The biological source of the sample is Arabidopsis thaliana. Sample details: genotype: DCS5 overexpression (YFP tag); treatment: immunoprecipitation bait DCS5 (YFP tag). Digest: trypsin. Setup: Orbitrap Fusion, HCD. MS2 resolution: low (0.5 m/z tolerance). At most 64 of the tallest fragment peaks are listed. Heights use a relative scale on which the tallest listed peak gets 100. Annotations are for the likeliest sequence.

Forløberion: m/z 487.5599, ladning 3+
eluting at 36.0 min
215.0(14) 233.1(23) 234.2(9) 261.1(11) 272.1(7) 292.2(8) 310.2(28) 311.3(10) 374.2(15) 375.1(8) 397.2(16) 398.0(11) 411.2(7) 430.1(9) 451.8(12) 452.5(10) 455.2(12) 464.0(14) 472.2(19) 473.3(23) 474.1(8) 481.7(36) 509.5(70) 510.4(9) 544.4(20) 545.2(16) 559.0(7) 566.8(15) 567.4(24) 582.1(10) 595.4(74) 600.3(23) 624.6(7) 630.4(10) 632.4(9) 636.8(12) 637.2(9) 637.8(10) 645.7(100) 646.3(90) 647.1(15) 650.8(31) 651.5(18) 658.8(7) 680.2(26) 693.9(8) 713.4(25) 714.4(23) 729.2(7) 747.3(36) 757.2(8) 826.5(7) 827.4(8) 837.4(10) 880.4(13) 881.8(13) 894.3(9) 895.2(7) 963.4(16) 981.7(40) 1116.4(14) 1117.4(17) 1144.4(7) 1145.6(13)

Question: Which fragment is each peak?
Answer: 310.2 (y2), 397.2 (y3), 544.4 (y4), 451.8 (y7(2+)), 509.5 (y8(2+)), 566.8 (y9(2+)), 595.4 (y10(2+)), 645.7 (y11(2+)), 272.1 (b3), 292.2 (y2-18), 481.7 (precursor-18(3+))

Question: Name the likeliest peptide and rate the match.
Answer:
  GLTGDDRSDFSYK	99%

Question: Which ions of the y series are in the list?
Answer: y2, y3, y4, y7, y8, y9, y10 and y11.

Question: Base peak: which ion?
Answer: The peak at m/z 645.7 is y11(2+): the last 11 residues (TGDDRSDFSYK), charge 2+.

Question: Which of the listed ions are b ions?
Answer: b3.

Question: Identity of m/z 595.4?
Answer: The peak at m/z 595.4 is assigned to y10(2+), which represents the last 10 residues (GDDRSDFSYK), charge 2+.